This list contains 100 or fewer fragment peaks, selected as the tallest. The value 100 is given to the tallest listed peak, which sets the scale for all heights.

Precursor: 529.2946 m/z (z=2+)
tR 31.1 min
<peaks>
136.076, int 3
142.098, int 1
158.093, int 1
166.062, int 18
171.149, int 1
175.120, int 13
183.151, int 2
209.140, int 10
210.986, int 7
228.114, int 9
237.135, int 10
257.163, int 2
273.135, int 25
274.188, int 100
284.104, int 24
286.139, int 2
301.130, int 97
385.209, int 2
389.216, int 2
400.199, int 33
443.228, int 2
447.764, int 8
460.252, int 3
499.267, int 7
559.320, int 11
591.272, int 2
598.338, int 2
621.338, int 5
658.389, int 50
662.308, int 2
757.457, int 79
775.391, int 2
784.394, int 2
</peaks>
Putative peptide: YHVVVADVR
Estimated probability: 0.99
Mods: none; Chemical formula: C48H76N14O13; Precursor mass error: +2.9 ppm; Bond coverage: 8 of 8; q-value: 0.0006; Protein's organism: Brucella abortus; Termini: one end was not made by the enzyme
Fragment ions: y1 (175.120) | y2 (274.188) | y3 (389.216) | y4 (460.252) | y5 (559.320) | y6 (658.389) | y7 (757.457) | y8 2+ (447.764) | b2 (301.130) | b3 (400.199) | b4 (499.267) | b5 (598.338) | b7 (784.394) | y1-NH3 (158.093) | y2-NH3 (257.163) | y4-NH3 (443.228) | a2 (273.135) | internal-HV-CO (209.140) | internal-HV (237.135) | internal-VAD (286.139) | internal-VVAD (385.209) | immonium Y (136.076)

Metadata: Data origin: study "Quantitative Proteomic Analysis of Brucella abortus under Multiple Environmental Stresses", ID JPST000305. The biological source of the sample is Brucella abortus. Conditions of this sample: strain: 104-M; material: cells. Enzyme: trypsin. Data acquired on Q Exactive.